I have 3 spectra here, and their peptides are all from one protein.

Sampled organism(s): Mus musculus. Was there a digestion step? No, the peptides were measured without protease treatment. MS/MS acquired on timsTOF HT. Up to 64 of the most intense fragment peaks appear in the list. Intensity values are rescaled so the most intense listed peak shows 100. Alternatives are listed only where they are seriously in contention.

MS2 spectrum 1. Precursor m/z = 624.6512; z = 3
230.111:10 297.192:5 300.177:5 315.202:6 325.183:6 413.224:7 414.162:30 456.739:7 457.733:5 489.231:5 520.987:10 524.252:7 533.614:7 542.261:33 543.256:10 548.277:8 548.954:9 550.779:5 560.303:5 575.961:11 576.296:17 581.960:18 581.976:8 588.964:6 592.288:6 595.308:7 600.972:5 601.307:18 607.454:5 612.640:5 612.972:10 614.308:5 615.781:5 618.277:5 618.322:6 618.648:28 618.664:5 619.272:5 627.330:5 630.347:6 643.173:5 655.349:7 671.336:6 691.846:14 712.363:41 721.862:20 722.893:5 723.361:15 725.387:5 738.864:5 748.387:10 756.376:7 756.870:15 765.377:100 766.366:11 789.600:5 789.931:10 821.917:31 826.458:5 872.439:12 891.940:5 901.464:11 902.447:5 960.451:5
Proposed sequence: AGTLSTDKGESLGIKHEE, 99%
Fragment matches: 765.38 -> y14(2+); 712.36 -> y6; 542.26 -> y4; 821.92 -> y15(2+); 414.16 -> y3; 618.65 -> prec-18(3+); 721.86 -> y13(2+); 581.96 -> y16(3+); 756.87 -> y14-17(2+); 872.44 -> y16(2+); 230.11 -> b3; 548.28 -> y15(3+); 413.22 -> y7(2+); 456.74 -> y8(2+); 524.25 -> b11(2+); 756.38 -> b8-18; 655.35 -> y5; 325.18 -> b4-18; 671.34 -> y12(2+); 600.97 -> y17(3+); 960.45 -> b10; 891.94 -> y17-18(2+)

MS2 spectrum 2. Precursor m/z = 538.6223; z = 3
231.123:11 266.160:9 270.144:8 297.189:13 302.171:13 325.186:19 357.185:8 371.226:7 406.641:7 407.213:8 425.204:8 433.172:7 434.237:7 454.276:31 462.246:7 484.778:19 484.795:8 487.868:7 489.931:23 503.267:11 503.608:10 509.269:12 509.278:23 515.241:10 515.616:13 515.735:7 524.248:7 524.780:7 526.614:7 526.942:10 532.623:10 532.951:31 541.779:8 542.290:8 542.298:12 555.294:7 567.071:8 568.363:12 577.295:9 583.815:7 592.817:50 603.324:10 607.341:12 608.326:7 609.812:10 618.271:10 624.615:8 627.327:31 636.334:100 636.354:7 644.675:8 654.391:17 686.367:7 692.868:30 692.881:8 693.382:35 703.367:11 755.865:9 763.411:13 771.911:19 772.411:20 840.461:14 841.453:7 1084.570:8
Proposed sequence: AGTLSTDKGESLGIKH, 99%
Fragment matches: 636.33 -> y12(2+); 592.82 -> y11(2+); 627.33 -> y12-18(2+); 454.28 -> y4; 532.95 -> prec-17(3+); 772.41 -> y15(2+) iso1; 484.78 -> y9(2+); 771.91 -> y15(2+); 325.19 -> b4-18; 654.39 -> y6; 840.46 -> y8; 302.17 -> internal TLS; 532.62 -> prec-18(3+); 515.24 -> b11-18(2+); 266.16 -> y2-18; 692.88 -> y13(2+); 542.29 -> y10(2+); 407.21 -> b9-18(2+); 371.23 -> internal SLGI; 583.82 -> y11-18(2+); 515.74 -> b11-17(2+); 524.25 -> b11(2+)

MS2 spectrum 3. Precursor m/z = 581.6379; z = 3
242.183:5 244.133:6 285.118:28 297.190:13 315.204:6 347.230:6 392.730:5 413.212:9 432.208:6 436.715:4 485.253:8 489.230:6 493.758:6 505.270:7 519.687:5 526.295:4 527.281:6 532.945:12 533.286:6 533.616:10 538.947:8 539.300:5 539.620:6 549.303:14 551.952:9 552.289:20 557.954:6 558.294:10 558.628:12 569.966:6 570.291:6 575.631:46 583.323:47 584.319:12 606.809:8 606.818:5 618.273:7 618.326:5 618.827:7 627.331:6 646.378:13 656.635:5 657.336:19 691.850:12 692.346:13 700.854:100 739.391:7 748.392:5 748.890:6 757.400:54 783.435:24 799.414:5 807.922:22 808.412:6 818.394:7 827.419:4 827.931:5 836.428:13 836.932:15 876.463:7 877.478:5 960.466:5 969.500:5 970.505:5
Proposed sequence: AGTLSTDKGESLGIKHE, 99%
Fragment matches: 700.85 -> y13(2+); 757.40 -> y14(2+); 583.32 -> y5; 575.63 -> prec-18(3+); 285.12 -> y2; 783.44 -> y7; 807.92 -> y15(2+); 657.34 -> y12(2+); 836.93 -> y16(2+) iso1; 549.30 -> y10(2+); 836.43 -> y16(2+); 692.35 -> y13-17(2+); 691.85 -> y13-18(2+); 413.21 -> y3; 538.95 -> y15(3+); 485.25 -> y9(2+); 505.27 -> y14(3+); 748.89 -> y14-17(2+); 432.21 -> internal STDK; 557.95 -> y16(3+); 970.51 -> y9 iso1; 606.82 -> y11(2+); 827.93 -> y16-17(2+); 799.41 -> y15-17(2+); 748.39 -> y14-18(2+); 969.50 -> y9; 960.47 -> b10; 827.42 -> y16-18(2+); 526.30 -> y4

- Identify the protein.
  Cysteine and glycine-rich protein 1 (Csrp1, P97315).

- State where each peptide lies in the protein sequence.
  AGTLSTDKGESLGIKH (77-92), AGTLSTDKGESLGIKHE (77-93), AGTLSTDKGESLGIKHEE (77-94).

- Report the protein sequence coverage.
  18 of 193 residues, which is 9%.